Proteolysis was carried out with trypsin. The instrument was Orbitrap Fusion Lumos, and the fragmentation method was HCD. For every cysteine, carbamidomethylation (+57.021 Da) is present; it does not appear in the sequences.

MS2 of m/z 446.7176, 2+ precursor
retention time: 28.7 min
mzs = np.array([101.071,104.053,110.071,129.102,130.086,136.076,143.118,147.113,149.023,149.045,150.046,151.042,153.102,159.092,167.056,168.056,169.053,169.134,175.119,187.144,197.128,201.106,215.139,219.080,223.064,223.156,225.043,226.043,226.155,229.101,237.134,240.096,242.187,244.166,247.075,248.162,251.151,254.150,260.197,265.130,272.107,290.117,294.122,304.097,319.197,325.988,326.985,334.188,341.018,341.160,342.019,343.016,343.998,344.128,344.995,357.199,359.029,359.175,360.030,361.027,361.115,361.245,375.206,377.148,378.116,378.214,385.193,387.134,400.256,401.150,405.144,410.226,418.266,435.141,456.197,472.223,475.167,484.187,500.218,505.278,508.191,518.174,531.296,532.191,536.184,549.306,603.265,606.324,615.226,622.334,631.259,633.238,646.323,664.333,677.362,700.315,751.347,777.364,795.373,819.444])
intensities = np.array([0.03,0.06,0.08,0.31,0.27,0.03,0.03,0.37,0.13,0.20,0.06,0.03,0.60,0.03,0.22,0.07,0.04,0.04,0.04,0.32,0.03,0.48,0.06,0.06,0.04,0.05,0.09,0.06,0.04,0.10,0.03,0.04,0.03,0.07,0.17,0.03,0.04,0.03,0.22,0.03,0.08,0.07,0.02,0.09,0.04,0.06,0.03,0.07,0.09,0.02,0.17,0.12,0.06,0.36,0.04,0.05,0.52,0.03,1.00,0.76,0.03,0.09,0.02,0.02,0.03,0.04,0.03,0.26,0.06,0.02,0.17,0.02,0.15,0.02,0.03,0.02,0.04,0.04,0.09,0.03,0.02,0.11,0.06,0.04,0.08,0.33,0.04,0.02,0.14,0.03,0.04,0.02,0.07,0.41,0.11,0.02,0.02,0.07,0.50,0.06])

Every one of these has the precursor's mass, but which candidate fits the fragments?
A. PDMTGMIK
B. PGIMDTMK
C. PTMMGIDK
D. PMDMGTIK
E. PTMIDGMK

Answer: D, PMDMGTIK. Matches (b and y ions) = 6 for A, 2 for B, 2 for C, 12 for D and 2 for E.

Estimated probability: 0.99
What each peak is: 795.373 y7 | 201.106 a2 | 664.333 y6 | 147.113 y1 | 344.128 b3 | 549.306 y5 | 129.102 y1-H2O | 130.086 y1-NH3 | 260.197 y2 | 405.144 internal DMGT | 418.266 y4 | 615.226 b6-H2O | 229.101 b2 | 304.097 internal DMG | 361.245 y3 | 272.107 internal MGT-H2O | 646.323 y6-H2O | 777.364 y7-H2O | 290.117 internal MGT | 400.256 y4-H2O | 531.296 y5-H2O | 104.053 Imm-M | 532.191 b5 | 475.167 b4 | 242.187 y2-H2O | 378.116 internal MDM | 633.238 b6